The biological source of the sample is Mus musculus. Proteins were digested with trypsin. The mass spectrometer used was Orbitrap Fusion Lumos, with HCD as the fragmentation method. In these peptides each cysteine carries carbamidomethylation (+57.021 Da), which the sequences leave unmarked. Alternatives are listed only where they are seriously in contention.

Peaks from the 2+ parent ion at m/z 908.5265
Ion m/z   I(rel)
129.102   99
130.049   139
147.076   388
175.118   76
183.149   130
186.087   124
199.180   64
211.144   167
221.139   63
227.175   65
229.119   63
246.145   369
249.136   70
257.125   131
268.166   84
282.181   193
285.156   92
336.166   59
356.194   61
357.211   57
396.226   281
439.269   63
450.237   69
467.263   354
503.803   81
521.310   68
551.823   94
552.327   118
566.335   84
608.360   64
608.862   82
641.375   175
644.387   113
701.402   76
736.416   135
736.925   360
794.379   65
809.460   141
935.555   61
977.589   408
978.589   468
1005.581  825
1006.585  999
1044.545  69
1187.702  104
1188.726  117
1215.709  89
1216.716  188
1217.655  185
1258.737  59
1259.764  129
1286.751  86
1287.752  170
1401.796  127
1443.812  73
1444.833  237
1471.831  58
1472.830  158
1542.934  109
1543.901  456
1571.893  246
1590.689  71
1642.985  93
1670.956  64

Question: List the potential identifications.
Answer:
1. ATLAQRPAPVPLANAVVQ	near certain, 99%

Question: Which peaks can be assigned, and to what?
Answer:
  130.049 y1-NH3
  147.076 y1
  229.119 y2-NH3
  246.145 y2
  257.125 int(ANA)
  268.166 b3-H2O
  282.181 int(PLA)
  285.156 int(NAV)
  356.194 int(ANAV)
  357.211 b4
  396.226 int(PLAN)
  467.263 b5-H2O
  551.823 b11(2+)
  552.327 b11(2+) M+1
  608.360 b12(2+)
  608.862 b12(2+) M+1
  641.375 b6
  736.416 b15(2+)
  809.460 b8
  977.589 a10
  978.589 a10 M+1
  1005.581 b10
  1006.585 b10 M+1
  1215.709 b12
  1286.751 b13
  1471.831 b15

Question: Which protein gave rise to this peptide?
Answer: MYG1 exonuclease (Myg1, Q9JK81), residues 363 to 380.

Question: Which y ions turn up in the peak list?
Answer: y1 and y2.

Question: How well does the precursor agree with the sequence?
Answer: The calculated value is m/z 908.5256, and the resulting error is +1.0 ppm.